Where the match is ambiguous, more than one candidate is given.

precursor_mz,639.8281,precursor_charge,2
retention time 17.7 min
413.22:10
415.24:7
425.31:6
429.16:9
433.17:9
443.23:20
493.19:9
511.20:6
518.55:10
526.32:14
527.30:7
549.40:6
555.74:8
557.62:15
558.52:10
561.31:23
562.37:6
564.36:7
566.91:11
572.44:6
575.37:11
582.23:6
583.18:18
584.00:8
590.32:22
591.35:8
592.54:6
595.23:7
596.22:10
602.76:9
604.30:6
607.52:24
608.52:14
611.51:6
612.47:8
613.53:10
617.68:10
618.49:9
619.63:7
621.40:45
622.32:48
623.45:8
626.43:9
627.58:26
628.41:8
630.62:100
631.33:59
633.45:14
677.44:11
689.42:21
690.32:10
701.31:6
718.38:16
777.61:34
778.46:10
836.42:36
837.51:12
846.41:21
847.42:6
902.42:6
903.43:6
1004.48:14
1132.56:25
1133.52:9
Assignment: KNTVFQQGTQQ, probability 99%
Theoretical neutral mass: 1277.6364 Da | Mass error: +4.1 ppm | Share of listed intensity explained: 38% | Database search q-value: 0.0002 | Measured neutral mass: 1277.642 Da
Interpreted peaks: 433.17 y4, 561.31 y5, 689.42 y6, 836.42 y7, 443.23 b4, 590.32 b5, 718.38 b6, 846.41 b7, 903.43 b8, 1004.48 b9, 1132.56 b10, 425.31 b4-18, 572.44 b5-18, 701.31 b6-17, 630.62 parent-18^2, 591.35 b5+i, 690.32 y6+i, 837.51 y7+i, 847.42 b7+i

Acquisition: Sample details: run type: standard; material: synthetic tryptic peptide pool. How were the spectra acquired? On Orbitrap Fusion ETD, using CID. The fragment scans are low resolution (about ±0.5 m/z). The peptides are synthetic standards.